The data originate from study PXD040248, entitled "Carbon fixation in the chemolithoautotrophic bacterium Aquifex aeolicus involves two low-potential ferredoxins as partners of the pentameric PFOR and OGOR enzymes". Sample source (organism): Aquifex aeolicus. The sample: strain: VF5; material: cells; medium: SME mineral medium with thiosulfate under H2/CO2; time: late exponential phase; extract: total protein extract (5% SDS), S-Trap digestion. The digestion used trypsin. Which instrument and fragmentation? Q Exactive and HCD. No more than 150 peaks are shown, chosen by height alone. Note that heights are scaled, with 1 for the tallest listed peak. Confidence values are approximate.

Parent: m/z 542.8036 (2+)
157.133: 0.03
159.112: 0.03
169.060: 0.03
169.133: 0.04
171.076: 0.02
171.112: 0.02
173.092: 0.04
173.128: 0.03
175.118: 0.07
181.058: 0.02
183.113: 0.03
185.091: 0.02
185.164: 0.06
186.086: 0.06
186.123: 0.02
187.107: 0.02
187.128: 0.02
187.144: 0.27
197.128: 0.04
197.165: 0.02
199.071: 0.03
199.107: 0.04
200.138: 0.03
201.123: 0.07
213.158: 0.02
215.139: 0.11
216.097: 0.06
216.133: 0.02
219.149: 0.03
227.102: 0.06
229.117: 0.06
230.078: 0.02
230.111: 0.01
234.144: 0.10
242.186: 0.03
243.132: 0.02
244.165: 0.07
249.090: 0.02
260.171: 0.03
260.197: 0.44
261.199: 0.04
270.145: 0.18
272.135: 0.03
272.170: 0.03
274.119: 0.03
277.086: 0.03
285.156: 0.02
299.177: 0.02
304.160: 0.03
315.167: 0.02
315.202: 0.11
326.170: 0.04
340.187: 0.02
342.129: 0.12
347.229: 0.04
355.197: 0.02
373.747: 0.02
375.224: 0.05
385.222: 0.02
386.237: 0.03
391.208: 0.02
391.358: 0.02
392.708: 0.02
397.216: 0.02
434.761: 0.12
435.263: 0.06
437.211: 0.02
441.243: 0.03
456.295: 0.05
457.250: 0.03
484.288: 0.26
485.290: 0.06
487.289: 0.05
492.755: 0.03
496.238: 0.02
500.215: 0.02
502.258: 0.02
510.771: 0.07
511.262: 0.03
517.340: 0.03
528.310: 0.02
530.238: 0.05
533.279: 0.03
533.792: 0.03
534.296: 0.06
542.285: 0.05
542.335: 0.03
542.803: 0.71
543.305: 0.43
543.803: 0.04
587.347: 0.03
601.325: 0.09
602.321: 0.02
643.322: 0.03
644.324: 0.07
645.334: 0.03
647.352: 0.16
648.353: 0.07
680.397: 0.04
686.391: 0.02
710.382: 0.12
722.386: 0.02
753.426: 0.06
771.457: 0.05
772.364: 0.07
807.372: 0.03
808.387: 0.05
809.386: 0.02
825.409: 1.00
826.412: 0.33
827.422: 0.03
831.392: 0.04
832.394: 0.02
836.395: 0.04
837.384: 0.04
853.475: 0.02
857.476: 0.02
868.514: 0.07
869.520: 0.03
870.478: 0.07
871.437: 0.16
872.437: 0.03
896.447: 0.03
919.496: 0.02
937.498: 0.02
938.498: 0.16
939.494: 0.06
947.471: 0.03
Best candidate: RDLVPEDLK
ID confidence: secure, 99%
Other contenders: n/a
Theoretical neutral mass: 1083.5924 Da; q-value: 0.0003; Protein: Uncharacterized protein aq_377 (aq_377, O66699); Taxon: Aquifex aeolicus; Measured neutral mass: 1083.593 Da
What each peak is: 242.186 y2-H2O, 260.197 y2, 261.199 y2+i, 272.135 b2, 326.170 internal VPE, 342.129 internal PED, 375.224 y3, 385.222 b3, 456.295 a4, 484.288 b4, 485.290 b4+i, 533.792 precursor-H2O^2, 542.803 precursor^2, 543.305 precursor^2+i, 543.803 precursor^2+2i, 601.325 y5, 710.382 b6, 808.387 b7-NH3, 809.386 b7-NH3+i, 825.409 b7, 826.412 b7+i, 827.422 b7+2i, 938.498 b8, 939.494 b8+i